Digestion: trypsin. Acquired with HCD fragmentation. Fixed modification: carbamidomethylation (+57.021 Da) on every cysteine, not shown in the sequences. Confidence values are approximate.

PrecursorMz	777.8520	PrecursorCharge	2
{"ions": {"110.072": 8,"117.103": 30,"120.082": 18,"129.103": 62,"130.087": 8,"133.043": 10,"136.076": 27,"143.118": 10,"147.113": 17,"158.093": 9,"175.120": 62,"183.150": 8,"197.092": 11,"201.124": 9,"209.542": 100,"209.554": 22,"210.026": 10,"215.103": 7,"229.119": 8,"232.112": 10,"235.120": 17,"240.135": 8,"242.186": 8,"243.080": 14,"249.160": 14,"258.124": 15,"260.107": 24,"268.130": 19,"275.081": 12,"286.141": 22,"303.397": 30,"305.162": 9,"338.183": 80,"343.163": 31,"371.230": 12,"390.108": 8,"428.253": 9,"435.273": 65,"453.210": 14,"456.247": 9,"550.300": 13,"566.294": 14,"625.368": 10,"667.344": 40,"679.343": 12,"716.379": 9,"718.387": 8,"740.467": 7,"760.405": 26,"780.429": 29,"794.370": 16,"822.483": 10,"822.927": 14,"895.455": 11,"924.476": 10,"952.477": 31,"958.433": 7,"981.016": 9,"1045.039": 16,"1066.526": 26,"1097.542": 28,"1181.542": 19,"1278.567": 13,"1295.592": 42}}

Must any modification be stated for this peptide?
None.

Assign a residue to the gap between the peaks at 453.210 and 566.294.
Gap 113.084: leucine or isoleucine (L/I), residue mass 113.084.

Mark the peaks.
y1 = 175.120 | y2 = 338.183 | y3 = 453.210 | y4 = 566.294 | y5 = 667.344 | y6 = 780.429 | y7 = 895.455 | y8 = 952.477 | y9 = 1066.526 | y10 = 1181.542 | y11 = 1295.592 | b2 = 260.107 | y1-NH3 = 158.093 | y11-NH3 = 1278.567 | a2 = 232.112 | int GDI = 286.141 | int CND = 390.108 | C(cam) immonium = 133.043 | Y immonium = 136.076

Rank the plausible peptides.
- VCNDNGDITLDYR (prob. 99%)

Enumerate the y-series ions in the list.
y1, y2, y3, y4, y5, y6, y7, y8, y9, y10 and y11.

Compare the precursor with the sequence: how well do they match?
Computed m/z 777.8463, giving +7.3 ppm error.

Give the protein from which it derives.
Succinate dehydrogenase [ubiquinone] flavoprotein subunit, mitochondrial (SdhA, Q94523), residues 628 to 640.